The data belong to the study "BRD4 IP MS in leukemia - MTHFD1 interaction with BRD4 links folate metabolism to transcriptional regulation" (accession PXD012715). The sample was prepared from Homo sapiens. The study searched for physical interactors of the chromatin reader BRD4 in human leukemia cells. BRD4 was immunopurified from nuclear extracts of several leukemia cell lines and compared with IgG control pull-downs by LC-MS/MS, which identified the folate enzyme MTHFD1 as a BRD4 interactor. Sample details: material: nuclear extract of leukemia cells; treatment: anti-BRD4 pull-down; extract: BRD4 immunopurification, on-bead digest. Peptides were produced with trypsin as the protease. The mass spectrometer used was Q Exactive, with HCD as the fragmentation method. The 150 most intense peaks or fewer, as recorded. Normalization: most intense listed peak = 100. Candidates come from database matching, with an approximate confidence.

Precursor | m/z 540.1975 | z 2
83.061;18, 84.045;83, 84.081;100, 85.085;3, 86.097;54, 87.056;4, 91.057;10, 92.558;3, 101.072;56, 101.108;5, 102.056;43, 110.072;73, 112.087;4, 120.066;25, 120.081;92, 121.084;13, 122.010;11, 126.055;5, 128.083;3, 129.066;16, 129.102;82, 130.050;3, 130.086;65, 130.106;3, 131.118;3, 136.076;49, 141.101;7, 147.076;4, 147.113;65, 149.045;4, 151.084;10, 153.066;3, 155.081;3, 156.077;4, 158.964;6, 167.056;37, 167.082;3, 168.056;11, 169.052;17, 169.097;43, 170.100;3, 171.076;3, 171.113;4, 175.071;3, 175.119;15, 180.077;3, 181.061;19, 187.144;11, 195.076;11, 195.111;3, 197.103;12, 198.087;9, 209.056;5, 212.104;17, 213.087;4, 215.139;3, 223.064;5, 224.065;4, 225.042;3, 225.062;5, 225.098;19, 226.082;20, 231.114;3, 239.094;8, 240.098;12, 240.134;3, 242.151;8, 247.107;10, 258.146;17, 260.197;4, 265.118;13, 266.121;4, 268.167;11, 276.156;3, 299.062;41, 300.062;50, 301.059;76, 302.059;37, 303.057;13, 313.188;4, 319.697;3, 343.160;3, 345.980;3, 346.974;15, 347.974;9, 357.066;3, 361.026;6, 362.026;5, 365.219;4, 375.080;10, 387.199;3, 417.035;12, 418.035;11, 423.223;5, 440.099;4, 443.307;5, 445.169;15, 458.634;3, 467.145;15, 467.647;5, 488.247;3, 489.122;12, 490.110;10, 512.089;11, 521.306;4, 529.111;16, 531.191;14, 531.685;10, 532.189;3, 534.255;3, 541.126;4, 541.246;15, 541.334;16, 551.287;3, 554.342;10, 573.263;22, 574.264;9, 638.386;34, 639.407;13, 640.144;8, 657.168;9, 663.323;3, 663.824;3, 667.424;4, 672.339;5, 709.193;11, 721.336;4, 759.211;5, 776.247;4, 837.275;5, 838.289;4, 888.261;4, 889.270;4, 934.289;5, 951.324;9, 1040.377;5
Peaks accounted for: 147.11 -> y1 +K, 276.16 -> y2 +E, 423.22 -> y3 +F, 551.29 -> y4 +Q, 837.28 -> y6 +C[+45.9877]D[+21.9819], 951.32 -> y7 +N, 529.11 -> b4, 657.17 -> b5 +Q, 129.10 -> y1-H2O, 130.09 -> y1-NH3, 258.15 -> y2-H2O, 534.26 -> y4-NH3, 934.29 -> y7-NH3, 225.10 -> b2-H2O, 226.08 -> b2-NH3, 375.08 -> b3-NH3, 512.09 -> b4-NH3, 640.14 -> b5-NH3, 101.07 -> a1, 531.19 -> precursor-H2O 2+, 531.69 -> precursor-NH3 2+, 84.05 -> immonium E-H2O, 84.08 -> immonium K-NH3, 87.06 -> immonium N, 101.11 -> immonium K, 102.06 -> immonium E, 120.08 -> immonium F, 85.09 -> immonium K-NH3 13C, 121.08 -> immonium F 13C, 130.11 -> y1-H2O 13C, 532.19 -> precursor-NH3 2+ 13C
Sequences that fit:
1. QNC[+45.9877]DQFEK + a sodium ion in place of a proton (+21.982 Da) (site open) (fairly confident, 90%)
Source protein: Albumin (ALB, P02769) | Protein positions: 413-420 | Neutral mass: 1078.380 Da